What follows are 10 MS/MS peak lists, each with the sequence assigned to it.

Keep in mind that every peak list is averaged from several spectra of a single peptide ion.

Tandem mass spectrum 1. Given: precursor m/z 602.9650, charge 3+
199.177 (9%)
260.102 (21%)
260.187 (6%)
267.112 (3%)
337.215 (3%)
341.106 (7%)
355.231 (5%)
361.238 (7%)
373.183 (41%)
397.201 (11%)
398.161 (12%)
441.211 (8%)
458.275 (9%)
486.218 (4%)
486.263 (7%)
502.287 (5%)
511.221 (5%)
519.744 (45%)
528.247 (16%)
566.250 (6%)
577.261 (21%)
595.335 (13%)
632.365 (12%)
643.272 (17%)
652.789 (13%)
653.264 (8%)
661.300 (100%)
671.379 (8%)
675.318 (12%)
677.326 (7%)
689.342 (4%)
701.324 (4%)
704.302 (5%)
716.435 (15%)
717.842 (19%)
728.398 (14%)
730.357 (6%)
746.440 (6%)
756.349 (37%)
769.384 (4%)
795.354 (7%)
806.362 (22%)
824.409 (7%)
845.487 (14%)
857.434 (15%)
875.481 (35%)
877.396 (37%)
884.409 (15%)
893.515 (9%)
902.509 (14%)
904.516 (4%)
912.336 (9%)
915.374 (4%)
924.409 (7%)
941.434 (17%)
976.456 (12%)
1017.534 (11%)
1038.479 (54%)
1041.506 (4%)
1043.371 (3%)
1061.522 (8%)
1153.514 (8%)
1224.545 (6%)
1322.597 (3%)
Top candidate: MQLIPADPGQLDSHER (confident, 99%)
Formula: C76H123N23O26S
Calculated mass: 1805.8730 Da
Identified fragments:
y12^2+: 661.300
y9: 1038.479
y9^2+: 519.744
b3: 373.183
y6: 756.349
y10^2+: 577.261
b2: 260.102
y13^2+: 717.842
y5: 643.272
y8: 941.434
y4: 528.247
y7: 884.409
y12-17^2+: 652.789
DPGQ internal: 398.161
IPAD internal: 397.201
a4: 458.275
y3: 441.211
y10: 1153.514
b4: 486.263
y8-17: 924.409
PADPGQ internal: 566.250
y11: 1224.545
QLI internal: 355.231
y4-17: 511.221
b7: 769.384

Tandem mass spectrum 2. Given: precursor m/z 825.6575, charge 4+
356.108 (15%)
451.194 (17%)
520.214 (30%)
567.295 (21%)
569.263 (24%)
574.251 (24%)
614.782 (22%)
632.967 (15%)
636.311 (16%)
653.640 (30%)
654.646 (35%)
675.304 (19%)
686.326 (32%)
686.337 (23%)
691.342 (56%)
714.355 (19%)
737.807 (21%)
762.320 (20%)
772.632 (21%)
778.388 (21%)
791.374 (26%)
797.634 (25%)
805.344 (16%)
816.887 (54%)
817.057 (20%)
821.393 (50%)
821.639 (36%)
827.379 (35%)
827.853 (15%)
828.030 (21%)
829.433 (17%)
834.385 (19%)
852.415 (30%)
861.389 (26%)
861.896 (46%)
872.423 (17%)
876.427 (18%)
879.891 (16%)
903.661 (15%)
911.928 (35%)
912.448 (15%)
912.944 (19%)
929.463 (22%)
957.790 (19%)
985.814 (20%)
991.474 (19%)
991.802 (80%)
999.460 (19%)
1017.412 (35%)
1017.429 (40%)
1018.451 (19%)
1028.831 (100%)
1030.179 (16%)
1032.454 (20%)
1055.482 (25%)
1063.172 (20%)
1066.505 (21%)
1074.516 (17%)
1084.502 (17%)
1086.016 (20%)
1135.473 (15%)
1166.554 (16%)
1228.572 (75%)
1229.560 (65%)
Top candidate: NTTIFHHPALGDFELQHLPVGNDAELEER (probable, 90%)
Formula: C146H219N41O47
Calculated mass: 3298.6007 Da
Identified fragments:
y27^3+: 1028.831
y11: 1228.572
y11 M+1: 1229.560
b18^3+: 691.342
prec-17^4+: 821.393
prec-17^4+ M+1: 821.639
b17^3+: 653.640
y7: 861.389
y11^2+: 614.782
y22^3+: 817.057
y9: 1032.454
b27^3+: 999.460
b7-17: 834.385
b6: 714.355
y5: 675.304
y19^2+: 1084.502

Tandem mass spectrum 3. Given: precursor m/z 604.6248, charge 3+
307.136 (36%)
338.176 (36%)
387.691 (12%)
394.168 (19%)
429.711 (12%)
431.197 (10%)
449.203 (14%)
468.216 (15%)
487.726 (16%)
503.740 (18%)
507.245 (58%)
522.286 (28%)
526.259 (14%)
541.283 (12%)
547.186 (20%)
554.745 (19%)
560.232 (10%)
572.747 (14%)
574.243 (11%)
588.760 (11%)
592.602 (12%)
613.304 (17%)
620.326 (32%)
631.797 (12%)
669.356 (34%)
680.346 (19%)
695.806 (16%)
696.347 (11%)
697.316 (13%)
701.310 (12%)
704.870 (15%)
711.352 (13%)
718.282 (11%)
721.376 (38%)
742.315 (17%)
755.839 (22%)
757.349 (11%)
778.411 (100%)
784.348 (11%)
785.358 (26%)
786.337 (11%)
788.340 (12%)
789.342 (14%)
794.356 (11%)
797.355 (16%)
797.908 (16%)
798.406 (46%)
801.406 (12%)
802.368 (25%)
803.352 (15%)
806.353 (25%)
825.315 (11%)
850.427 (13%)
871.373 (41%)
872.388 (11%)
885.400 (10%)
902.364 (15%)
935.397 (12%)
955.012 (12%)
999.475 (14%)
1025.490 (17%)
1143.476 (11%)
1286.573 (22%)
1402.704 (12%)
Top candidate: LSTSHFDPEEFALYR (confident, 99%)
Formula: C83H118N20O26
Calculated mass: 1810.8526 Da
Identified fragments:
y6: 798.406
y2: 338.176
y5: 669.356
y4: 522.286
y13^2+: 806.353
y12^2+: 755.839
y10: 1286.573
y8-18^2+: 503.740
y13-18^2+: 797.355
b5: 526.259
b7: 788.340
PEEFA internal: 574.243
b10: 1143.476
b8: 885.400

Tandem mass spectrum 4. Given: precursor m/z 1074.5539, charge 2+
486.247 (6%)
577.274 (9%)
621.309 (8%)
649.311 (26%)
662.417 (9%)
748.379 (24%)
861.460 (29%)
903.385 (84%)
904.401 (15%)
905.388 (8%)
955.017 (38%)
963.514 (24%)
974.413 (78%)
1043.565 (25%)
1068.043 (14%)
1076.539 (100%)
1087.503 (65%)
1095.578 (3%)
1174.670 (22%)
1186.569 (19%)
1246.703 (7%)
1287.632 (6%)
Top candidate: LVSEGYVLTVLAPNDEAMAR (probable, 90%)
Formula: C94H154N24O31S
Calculated mass: 2147.0933 Da
Identified fragments:
y8: 903.385
y9: 974.413
y10: 1087.503
b8: 861.460
b6: 649.311
b10-18: 1043.565
b7: 748.379
b11: 1174.670
y11: 1186.569
y8 M+1: 904.401
y5: 577.274
a6: 621.309
b5: 486.247
y12: 1287.632

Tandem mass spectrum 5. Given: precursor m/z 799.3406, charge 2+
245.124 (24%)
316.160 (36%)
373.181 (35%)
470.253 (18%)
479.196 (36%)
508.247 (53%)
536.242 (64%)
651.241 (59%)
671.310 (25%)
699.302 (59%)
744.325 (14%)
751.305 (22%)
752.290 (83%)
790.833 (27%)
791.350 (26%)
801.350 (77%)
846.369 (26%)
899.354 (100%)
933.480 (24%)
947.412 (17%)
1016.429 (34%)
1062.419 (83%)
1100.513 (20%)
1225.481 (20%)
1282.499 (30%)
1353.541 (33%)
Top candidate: PFAGYYFTGDGC[Carbamidomethyl]SR (confident, 99%)
Formula: C72H96N18O22S
Calculated mass: 1596.6667 Da
Identified fragments:
y8: 899.354
y9: 1062.419
y7: 752.290
b5: 536.242
b6: 699.302
y6: 651.241
a5: 508.247
y4: 479.196
b3: 316.160
b4: 373.181
y12: 1353.541
y11: 1282.499
b7: 846.369
a6: 671.310
b2: 245.124
y10: 1225.481
b8: 947.412

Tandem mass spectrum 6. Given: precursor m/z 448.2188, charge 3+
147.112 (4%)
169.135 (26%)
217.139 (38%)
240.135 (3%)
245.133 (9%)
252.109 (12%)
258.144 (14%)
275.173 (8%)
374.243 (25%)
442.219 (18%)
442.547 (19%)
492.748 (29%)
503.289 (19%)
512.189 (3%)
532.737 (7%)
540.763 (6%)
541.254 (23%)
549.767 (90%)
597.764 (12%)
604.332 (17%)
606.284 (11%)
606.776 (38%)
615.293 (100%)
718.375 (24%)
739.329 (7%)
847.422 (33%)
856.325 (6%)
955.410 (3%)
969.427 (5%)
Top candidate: LMNHENTEVQK (confident, 99%)
Formula: C55H91N17O20S
Calculated mass: 1341.6347 Da
Identified fragments:
y10^2+: 615.293
y9^2+: 549.767
a2: 217.139
y10-17^2+: 606.776
y7: 847.422
y8^2+: 492.748
y3: 374.243
y6: 718.375
y9-17^2+: 541.254
prec-17^3+: 442.547
y4: 503.289
prec-18^3+: 442.219
y5: 604.332
y2-17: 258.144
NH internal: 252.109
y10-18^2+: 606.284
b2: 245.133
y2: 275.173
b6: 739.329
y9-18^2+: 540.763
b8: 969.427
y1: 147.112
MNHE internal: 512.189

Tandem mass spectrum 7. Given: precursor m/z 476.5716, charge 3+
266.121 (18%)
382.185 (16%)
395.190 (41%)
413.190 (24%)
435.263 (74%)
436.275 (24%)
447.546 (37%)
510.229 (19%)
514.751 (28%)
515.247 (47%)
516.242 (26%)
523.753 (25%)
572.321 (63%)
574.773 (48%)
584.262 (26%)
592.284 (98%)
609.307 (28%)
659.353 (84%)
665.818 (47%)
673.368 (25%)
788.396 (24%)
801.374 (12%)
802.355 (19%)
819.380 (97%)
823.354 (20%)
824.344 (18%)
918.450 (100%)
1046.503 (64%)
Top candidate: PFHQVC[Carbamidomethyl]SHFIR (confident, 99%)
Formula: C65H94N20O15S
Calculated mass: 1426.6928 Da
Identified fragments:
y7: 918.450
y9^2+: 592.284
y6: 819.380
y5: 659.353
y3: 435.263
y8: 1046.503
y4: 572.321
y8-17^2+: 515.247
y10^2+: 665.818
y9^3+: 395.190
y8-18^2+: 514.751
b5: 609.307
y8^2+: 523.753
FHQ internal: 413.190
y6-17: 802.355
HQ internal: 266.121
b3: 382.185
y6-18: 801.374

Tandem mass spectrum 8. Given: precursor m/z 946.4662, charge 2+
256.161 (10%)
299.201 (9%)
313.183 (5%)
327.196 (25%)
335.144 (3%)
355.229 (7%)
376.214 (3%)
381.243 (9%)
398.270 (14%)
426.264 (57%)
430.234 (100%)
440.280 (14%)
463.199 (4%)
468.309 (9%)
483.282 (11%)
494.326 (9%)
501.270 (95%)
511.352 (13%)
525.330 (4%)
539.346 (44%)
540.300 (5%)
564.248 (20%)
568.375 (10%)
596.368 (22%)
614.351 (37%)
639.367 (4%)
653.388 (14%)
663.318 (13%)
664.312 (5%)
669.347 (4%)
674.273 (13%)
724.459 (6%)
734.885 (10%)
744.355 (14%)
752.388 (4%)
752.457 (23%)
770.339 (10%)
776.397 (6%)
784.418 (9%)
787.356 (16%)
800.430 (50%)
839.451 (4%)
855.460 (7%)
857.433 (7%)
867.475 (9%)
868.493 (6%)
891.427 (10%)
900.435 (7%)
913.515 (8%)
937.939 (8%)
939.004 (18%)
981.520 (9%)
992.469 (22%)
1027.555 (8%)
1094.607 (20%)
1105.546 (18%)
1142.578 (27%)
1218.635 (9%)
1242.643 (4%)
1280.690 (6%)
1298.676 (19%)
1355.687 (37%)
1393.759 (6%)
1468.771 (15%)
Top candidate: MAINDEIITDLVTQC[Carbamidomethyl]R (confident, 99%)
Formula: C78H134N22O28S2
Calculated mass: 1890.9179 Da
Identified fragments:
y8: 992.469
y4: 564.248
y9: 1105.546
b7: 787.356
y5: 663.318
b6: 674.273
b7-17: 770.339
y7: 891.427
y10: 1218.635
prec-17^2+: 937.939
b8: 900.435
y6: 776.397
y5 M+1: 664.312
y3: 463.199
y2: 335.144

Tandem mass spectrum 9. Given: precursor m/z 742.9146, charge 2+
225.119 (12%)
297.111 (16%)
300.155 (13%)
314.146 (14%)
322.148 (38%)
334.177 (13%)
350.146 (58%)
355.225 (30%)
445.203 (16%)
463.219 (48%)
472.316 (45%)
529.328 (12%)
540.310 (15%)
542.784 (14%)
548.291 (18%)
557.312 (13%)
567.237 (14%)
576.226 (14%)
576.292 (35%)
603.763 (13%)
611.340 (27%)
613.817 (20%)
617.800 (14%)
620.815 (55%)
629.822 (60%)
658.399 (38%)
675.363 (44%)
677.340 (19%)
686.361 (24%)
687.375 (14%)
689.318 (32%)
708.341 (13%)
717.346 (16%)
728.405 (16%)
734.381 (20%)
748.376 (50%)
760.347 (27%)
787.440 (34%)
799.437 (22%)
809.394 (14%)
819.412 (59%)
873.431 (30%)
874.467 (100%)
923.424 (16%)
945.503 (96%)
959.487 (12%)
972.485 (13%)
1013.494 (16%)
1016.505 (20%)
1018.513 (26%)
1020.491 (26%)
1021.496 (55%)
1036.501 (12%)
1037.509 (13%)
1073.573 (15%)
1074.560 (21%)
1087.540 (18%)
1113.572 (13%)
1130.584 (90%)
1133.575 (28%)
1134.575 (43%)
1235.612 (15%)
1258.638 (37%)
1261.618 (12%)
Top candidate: LLQGQASEWALLR (confident, 99%)
Formula: C67H109N19O19
Calculated mass: 1483.8147 Da
Identified fragments:
y7: 874.467
y8: 945.503
y10: 1130.584
y11^2+: 629.822
y11-18^2+: 620.815
y4: 472.316
y5: 658.399
y11: 1258.638
y6: 787.440
b3: 355.225
b6: 611.340
y12^2+: 686.361
prec-17^2+: 734.381
b9: 1013.494
y9: 1073.573
b5: 540.310
b8-18: 809.394
QGQ internal: 314.146
y10-17: 1113.572

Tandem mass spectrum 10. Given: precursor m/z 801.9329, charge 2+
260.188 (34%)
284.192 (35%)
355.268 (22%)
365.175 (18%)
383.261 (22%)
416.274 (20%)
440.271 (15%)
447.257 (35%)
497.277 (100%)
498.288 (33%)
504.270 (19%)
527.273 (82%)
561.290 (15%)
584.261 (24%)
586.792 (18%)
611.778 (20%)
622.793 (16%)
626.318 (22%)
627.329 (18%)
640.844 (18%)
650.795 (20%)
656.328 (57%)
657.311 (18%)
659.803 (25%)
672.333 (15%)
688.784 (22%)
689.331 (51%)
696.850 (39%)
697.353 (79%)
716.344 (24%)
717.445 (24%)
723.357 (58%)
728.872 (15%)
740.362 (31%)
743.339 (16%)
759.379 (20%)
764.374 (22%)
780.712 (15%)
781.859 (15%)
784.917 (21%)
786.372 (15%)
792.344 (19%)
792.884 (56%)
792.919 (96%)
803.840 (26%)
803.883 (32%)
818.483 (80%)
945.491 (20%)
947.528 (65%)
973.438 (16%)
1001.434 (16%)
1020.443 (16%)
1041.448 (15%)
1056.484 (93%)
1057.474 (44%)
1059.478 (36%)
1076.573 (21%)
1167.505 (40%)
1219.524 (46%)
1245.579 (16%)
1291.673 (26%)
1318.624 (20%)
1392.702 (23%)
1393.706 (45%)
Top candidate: PLTSQEETSTIGVLK (confident, 99%)
Formula: C69H119N17O26
Calculated mass: 1601.8512 Da
Identified fragments:
prec-18^2+: 792.919
b10-18: 1056.484
b5: 527.273
y8: 818.483
y9: 947.528
b6: 656.328
b10-17: 1057.474
y13^2+: 696.850
a3: 284.192
y2: 260.188
y12: 1291.673
y7: 717.445
y13: 1392.702
IGVL internal: 383.261
y10: 1076.573
y4: 416.274
b9: 973.438

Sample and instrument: Origin (species): Zea mays. The method of fragmentation was CID.